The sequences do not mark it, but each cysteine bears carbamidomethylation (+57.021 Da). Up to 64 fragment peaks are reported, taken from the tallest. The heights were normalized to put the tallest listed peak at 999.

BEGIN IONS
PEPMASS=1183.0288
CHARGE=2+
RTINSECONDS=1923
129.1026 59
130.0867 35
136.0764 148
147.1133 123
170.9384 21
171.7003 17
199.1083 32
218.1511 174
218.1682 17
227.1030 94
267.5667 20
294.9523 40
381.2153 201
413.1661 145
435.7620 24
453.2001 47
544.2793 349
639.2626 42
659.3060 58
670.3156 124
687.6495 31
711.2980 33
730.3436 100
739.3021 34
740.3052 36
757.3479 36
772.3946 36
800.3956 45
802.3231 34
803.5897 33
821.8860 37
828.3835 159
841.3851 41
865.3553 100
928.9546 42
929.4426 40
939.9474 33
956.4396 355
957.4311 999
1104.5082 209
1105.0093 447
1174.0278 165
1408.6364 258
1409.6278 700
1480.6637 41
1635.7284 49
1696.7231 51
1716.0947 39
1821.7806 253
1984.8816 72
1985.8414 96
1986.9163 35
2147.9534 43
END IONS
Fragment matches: 147.11 = y1; 218.15 = y2; 381.22 = y3; 544.28 = y4; 659.31 = y5; 730.34 = y6; 956.44 = y8; 1408.64 = y12; 1104.51 = y20++; 670.32 = b6; 757.35 = b7; 828.38 = b8; 957.43 = b9; 1409.63 = b13; 1635.73 = b15; 1821.78 = b17; 129.10 = y1-H2O; 130.09 = y1-NH3; 841.39 = y7-H2O; 800.40 = a8; 1174.03 = precursor-H2O++; 199.11 = EP-CO internal; 227.10 = EP internal; 413.17 = PEAD internal; 453.20 = EPEP internal; 639.26 = PEPEAD internal; 136.08 = imm(Y); 1105.01 = y20++ M+1
What it could be:
- (ac)-DRVAGESAEPEPEPEADYYAK - 0.99
Theoretical neutral mass: 2364.0394 Da
Bond coverage: 12 of 20
Taxon: Homo sapiens
Measured neutral mass: 2364.043 Da
Order not fixed by the main ion series: R2-E6, P10-E13, P14-E15

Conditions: The sample comes from Homo sapiens. Digestion protease: trypsin. Fragmentation was done with HCD.